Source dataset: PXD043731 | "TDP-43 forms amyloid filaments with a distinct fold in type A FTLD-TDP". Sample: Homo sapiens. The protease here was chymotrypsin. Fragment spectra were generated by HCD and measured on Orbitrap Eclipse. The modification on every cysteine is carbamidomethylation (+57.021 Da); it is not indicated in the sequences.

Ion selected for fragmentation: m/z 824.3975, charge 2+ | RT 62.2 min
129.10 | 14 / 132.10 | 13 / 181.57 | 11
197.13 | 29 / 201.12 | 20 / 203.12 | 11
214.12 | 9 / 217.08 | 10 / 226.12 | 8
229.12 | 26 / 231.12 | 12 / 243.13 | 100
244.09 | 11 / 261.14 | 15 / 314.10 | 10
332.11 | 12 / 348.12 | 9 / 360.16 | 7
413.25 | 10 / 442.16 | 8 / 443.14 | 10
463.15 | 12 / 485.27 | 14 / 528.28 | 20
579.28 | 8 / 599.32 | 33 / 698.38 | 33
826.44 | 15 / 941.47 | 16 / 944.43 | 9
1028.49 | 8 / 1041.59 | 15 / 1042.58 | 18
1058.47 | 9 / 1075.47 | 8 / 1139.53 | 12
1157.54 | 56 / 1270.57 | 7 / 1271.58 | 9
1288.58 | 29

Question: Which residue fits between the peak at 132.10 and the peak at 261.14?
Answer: Spacing 129.04 -> glutamate (E), residue mass 129.04.

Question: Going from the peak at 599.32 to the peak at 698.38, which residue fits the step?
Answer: They sit 99.06 apart, and that matches valine (V) (residue mass 99.07).

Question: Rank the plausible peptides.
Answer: {"VNKADAVQDSEMVEL": "near certain"}

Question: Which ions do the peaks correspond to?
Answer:
- 132.10: y1
- 201.12: int VE-CO
- 203.12: int MV-CO
- 214.12: b2
- 217.08: int SE
- 229.12: int VE
- 231.12: int MV
- 243.13: y2-H2O
- 244.09: int QD
- 261.14: y2
- 314.10: int DSE-H2O
- 332.11: int DSE
- 348.12: int SEM
- 360.16: int EMV
- 413.25: b4
- 463.15: int DSEM
- 528.28: b5
- 579.28: b11++
- 599.32: b6
- 698.38: b7
- 826.44: b8
- 941.47: b9
- 1028.49: b10
- 1139.53: b11-H2O
- 1157.54: b11
- 1270.57: b12-H2O
- 1271.58: b12-H2O isotope
- 1288.58: b12